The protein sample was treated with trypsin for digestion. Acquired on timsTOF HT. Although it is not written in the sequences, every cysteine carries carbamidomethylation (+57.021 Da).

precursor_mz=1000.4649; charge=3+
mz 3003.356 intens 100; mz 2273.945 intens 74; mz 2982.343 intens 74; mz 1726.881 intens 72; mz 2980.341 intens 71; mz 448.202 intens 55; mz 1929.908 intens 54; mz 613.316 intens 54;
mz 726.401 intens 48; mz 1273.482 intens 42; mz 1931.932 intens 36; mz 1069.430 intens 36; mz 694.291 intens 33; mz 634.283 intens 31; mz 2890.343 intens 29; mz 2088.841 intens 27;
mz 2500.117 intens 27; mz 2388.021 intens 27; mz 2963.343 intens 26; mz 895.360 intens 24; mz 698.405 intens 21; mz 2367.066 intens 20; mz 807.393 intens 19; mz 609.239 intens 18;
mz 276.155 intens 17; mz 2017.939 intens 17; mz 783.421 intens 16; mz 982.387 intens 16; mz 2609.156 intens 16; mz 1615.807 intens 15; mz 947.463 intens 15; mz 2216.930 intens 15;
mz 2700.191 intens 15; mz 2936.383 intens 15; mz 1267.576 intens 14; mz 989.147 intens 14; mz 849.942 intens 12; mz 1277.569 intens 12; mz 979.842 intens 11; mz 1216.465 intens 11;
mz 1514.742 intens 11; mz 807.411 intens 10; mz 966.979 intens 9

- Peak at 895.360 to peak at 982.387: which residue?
  The two peaks differ by 87.027; this matches serine (S), residue mass 87.032.

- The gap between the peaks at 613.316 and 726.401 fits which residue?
  That is a gap of 113.085, so it matches leucine or isoleucine (L/I) (residue mass 113.084).

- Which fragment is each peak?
  276.155 y2, 448.202 y4, 613.316 b6, 634.283 y5, 698.405 a7, 726.401 b7, 783.421 b8, 807.393 b16 2+, 895.360 y7, 982.387 y8, 1069.430 y9, 1216.465 y10, 1267.576 b24-H2O 2+, 1273.482 y11, 1277.569 y24-NH3 2+, 1726.881 b17, 2017.939 b20, 2088.841 y19, 2216.930 y20, 2273.945 y21, 2500.117 y23, 2609.156 b25, 2700.191 y25

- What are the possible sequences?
  AEVEAILGKPTECSGALGM[Oxidation]SSCTWGDEK (0.90)